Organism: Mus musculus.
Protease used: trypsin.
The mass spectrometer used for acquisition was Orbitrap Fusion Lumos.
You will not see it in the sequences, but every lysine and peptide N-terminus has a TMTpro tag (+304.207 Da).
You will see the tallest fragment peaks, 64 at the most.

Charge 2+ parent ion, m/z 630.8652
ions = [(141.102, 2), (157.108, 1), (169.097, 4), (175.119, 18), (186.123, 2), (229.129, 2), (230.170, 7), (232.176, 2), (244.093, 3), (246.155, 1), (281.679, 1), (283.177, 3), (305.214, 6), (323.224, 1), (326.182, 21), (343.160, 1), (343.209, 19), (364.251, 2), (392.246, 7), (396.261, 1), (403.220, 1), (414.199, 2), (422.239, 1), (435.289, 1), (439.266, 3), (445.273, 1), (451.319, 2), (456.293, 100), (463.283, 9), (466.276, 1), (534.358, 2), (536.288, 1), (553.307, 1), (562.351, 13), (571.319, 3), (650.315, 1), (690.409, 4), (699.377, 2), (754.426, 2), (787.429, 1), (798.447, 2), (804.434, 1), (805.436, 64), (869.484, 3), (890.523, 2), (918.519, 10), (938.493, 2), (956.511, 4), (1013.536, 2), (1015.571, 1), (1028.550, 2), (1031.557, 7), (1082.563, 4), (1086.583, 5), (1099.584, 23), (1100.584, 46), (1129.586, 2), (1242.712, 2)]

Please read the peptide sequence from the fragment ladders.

The precursor at m/z 630.8652 with charge 2+ has a neutral mass of 1259.716 Da.

The y ions, taken from the C-terminus, build up from water plus a proton (19.018):
y1 175.119: +156.101 = R
y2 246.155: +71.036 = A
y3 343.209: +97.054 = P
y4 456.293: +113.084 = L/I
y5 571.319: +115.026 = D
y6 699.377: +128.058 = Q
y7 798.447: +99.070 = V
y8 869.484: +71.037 = A
From the final y ion to the whole peptide (MH+): 391.24 = S with the terminal +304.21

b-ion ladder, read starting at the N-terminus, from a single proton (1.007):
b1 392.246: +391.239 = S with the terminal +304.21
b2 463.283: +71.037 = A
b3 562.351: +99.068 = V
b4 690.409: +128.058 = Q
b5 805.436: +115.027 = D
b6 918.519: +113.083 = L/I
b7 1015.571: +97.052 = P
Subtracting water and the last b ion from MH+: 227.14 = tentatively A + R, or L/I + N, or Q + V, order unknown

The peptide in the match is SAVQDIPAR, at 1259.716 Da by calculation. Note that the steps do not separate L from I.

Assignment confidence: high
Identified fragments: 175.119 = y1; 246.155 = y2; 343.209 = y3; 456.293 = y4; 571.319 = y5; 699.377 = y6; 798.447 = y7; 869.484 = y8; 392.246 = b1; 463.283 = b2; 562.351 = b3; 690.409 = b4; 805.436 = b5; 918.519 = b6; 1015.571 = b7; 157.108 = y1-H2O; 229.129 = y2-NH3; 326.182 = y3-NH3; 439.266 = y4-NH3; 553.307 = y5-H2O; 445.273 = b2-H2O; 787.429 = b5-H2O; 364.251 = a1; 435.289 = a2; 534.358 = a3; 890.523 = a6; 141.102 = PA-CO internal; 169.097 = PA internal; 244.093 = QD internal; 343.160 = VQD internal; 414.199 = AVQD internal; 305.214 = whole tag